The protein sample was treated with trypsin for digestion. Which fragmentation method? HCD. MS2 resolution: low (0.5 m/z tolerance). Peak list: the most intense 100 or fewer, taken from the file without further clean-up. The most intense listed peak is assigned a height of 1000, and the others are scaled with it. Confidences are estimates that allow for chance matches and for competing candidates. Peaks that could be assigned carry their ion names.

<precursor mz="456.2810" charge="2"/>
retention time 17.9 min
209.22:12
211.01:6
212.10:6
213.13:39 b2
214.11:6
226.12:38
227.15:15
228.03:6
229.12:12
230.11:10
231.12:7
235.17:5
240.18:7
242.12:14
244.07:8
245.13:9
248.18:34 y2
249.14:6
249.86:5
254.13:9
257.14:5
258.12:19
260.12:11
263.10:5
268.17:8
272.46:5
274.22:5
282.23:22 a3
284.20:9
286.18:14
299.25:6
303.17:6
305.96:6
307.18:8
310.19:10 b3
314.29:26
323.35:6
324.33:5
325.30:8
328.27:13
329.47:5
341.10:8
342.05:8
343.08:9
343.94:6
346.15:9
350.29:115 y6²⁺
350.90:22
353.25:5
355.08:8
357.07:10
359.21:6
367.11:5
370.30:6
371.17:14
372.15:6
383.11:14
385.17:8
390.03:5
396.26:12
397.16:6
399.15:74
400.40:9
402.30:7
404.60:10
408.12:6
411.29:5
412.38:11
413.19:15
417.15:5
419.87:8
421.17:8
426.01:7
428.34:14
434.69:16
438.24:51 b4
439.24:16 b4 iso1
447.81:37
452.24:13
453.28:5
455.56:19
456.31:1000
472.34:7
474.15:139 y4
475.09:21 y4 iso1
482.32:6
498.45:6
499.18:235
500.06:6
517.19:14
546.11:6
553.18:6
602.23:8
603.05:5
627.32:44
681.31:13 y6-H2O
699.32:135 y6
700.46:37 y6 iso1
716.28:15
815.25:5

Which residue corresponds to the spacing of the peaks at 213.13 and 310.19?
Here the gap is 97.06, a match for proline (P) with its residue mass of 97.05.

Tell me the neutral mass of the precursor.
Neutral mass: 910.547 Da; formula: (m/z − 1.00728) × 2.

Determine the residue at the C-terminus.
K (lysine).

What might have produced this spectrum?
- LVPKPETK (0.98)